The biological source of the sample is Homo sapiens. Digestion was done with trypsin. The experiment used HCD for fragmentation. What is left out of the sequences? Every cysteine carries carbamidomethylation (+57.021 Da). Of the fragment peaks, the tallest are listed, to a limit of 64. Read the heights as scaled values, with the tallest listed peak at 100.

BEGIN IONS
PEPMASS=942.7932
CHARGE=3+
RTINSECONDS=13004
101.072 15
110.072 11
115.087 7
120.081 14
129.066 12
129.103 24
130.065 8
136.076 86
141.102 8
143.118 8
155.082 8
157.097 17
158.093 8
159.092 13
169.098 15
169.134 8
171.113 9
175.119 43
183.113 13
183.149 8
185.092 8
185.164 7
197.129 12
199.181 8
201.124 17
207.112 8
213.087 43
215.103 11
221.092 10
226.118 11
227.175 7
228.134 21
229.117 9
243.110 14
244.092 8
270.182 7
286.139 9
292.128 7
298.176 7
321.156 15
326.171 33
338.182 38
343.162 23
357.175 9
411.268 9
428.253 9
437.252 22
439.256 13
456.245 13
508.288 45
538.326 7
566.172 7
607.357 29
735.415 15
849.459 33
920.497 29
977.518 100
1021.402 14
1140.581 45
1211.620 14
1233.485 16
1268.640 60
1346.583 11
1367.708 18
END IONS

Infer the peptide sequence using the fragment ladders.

Since the precursor at m/z 942.7932 has charge 3+, its neutral mass is 2825.358 Da.

y ladder as read from the C-terminus, with water plus a proton (19.018) as the base:
y1 175.119: +156.101 = R
y2 338.182: +163.063 = Y
y3 437.252: +99.070 = V
y4 508.288: +71.036 = A
y5 607.357: +99.069 = V
y6 735.415: +128.058 = Q
y7 849.459: +114.044 = N
y8 920.497: +71.038 = A
y9 977.518: +57.021 = G
y10 1140.581: +163.063 = Y
y11 1211.620: +71.039 = A
y12 1268.640: +57.020 = G
y13 1367.708: +99.068 = V
From the last y ion up to MH+: 1458.66 = an unresolved gap

b ladder (N-terminus first), start = proton (1.007):
b(n) 129.066: +128.059 = a gap consistent with Q, or A + G
b(n) 228.134: +99.068 = V
b(n) 343.162: +115.028 = D
b(n) 456.245: +113.083 = L/I
b(n) 1021.402: +565.157 = an unresolved gap
b(n) 1233.485: +212.083 = a gap consistent with D + P
b(n) 1346.583: +113.098 = L/I

b 1346.583 plus y 1367.708 differs from the neutral mass plus two protons by 113.08 = L/I

Result: <gap 128.059>VDL<gap 565.157><gap 212.083>LLVGAYGANQVAVYR, incomplete where a mass is shown. L = Leu or Ile.

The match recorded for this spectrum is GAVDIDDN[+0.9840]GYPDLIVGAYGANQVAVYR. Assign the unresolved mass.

128.059 = GA (calculated 128.059)
565.157 = DDN[+0.9840]GY (calculated 565.166)
212.083 = PD (calculated 212.080)
The whole peptide comes to 2825.351 Da, against 2825.358 measured.

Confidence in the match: 99%
Marked peaks: 977.52 is y9, 136.08 is immonium Y, 1268.64 is y12, 508.29 is y4, 1140.58 is y10, 175.12 is y1, 213.09 is PD internal, 338.18 is y2, 849.46 is y7, 326.17 is PDL internal, 607.36 is y5, 920.50 is y8, 129.10 is VG-CO internal, 343.16 is b4, 437.25 is y3, 228.13 is b3, 1367.71 is y13, 201.12 is DI-CO internal, 157.10 is VG internal, 1233.49 is b12, 101.07 is a2, 321.16 is y2-NH3, 735.42 is y6, 1021.40 is b10, 243.11 is NQ internal, 1211.62 is y11, 439.26 is PDLI internal, 456.25 is b5, 129.07 is b2, 1346.58 is b13, 215.10 is VD internal, 221.09 is GY internal, 286.14 is AVD internal, 229.12 is DI internal, 428.25 is a5, 171.11 is AV internal, 185.09 is PD-CO internal, 143.12 is AV-CO internal, 158.09 is y1-NH3, 199.18 is LI-CO internal, 292.13 is GAY internal, 270.18 is IVG internal, 538.33 is PDLIV internal, 227.18 is LI internal